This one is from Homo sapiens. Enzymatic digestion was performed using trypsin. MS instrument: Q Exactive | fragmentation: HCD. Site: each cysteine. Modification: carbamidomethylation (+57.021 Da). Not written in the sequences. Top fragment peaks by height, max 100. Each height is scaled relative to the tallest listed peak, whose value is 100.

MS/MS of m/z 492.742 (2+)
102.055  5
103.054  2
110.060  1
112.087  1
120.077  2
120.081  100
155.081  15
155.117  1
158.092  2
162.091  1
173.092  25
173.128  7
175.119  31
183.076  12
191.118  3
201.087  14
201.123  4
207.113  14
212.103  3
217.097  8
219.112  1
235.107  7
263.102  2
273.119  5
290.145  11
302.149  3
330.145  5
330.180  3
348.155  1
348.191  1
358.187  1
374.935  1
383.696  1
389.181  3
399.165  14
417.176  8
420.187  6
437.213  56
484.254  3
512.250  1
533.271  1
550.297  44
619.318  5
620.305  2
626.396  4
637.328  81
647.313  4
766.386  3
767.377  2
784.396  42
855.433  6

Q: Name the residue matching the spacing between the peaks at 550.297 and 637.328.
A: A gap of 87.031 fits serine (S), residue mass 87.032.

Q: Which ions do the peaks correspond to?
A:
102.06  a1
112.09  immonium R-NH3
120.08  immonium F
158.09  y1-NH3
173.09  a2
173.13  int SL-CO
175.12  y1
183.08  b2-H2O
191.12  int AF-CO
201.09  b2
201.12  int SL
207.11  int FS-CO
217.10  int FS-H2O
219.11  int AF
235.11  int FS
263.10  int FD
273.12  y2-NH3
290.15  y2
330.15  b3-H2O
330.18  int FSL-H2O
348.16  b3
348.19  int FSL
383.70  y6-H2O++
417.18  b4-H2O
420.19  y3-NH3
437.21  y3
533.27  y4-NH3
550.30  y4
619.32  y5-H2O
620.31  y5-NH3
637.33  y5
766.39  y6-H2O
767.38  y6-NH3
784.40  y6
855.43  y7

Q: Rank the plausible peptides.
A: EAFSLFDR
Assignment confidence: 99%

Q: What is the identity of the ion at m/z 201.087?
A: Assignment for m/z 201.087: b2, i.e. the first 2 residues (EA), charge 1+.

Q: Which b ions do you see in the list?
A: b2 and b3.

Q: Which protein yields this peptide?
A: Myosin light chain 4 (MYL4, P12829), residues 58 to 65.

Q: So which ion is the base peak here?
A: The ion at m/z 120.081 is immonium F, corresponding to the immonium ion of phenylalanine.